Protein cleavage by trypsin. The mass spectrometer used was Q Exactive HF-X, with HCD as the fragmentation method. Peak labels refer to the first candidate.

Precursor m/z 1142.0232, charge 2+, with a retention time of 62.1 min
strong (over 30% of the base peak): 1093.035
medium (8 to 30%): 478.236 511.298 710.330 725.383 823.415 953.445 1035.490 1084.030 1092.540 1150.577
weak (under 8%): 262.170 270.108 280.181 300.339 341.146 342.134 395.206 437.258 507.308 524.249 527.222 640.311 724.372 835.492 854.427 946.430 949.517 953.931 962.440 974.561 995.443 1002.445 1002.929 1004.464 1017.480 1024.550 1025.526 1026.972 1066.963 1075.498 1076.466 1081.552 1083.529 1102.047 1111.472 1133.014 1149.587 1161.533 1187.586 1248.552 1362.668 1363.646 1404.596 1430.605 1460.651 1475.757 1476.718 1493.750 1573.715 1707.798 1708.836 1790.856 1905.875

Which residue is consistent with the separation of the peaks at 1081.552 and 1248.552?
Difference 167.000, in line with serine (S) with phosphorylation (residue mass 166.998).

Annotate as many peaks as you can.
ion	m/z
y2-H2O	262.170
y2	280.181
y3	395.206
b4	478.236
y4	524.249
y5	710.330
b6	725.383
y6	823.415
b7	854.427
b17-H3PO4^2	953.445
b17^2	1002.445
y8-H2O	1017.480
y8	1035.490
b18^2	1066.963
b10	1081.552
precursor-H3PO4^2	1093.035
precursor-H2O^2	1133.014
b11-H3PO4	1150.577
y10-H3PO4	1161.533
b11	1248.552
b13-H3PO4	1362.668
b14	1573.715
b16-H3PO4	1790.856
b17-H3PO4	1905.875

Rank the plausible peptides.
R[+6.0201]AEDK[+4.0251]DEGIGS[+79.9663]PDIWEDEK[+4.0251] (firm, 99%)

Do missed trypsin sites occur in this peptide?
No missed sites.

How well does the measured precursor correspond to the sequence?
theoretical_mz=1142.0216; error=+1.4 ppm.

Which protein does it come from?
Transcription factor AP-4 (TFAP4, Q01664), residues 129 to 147.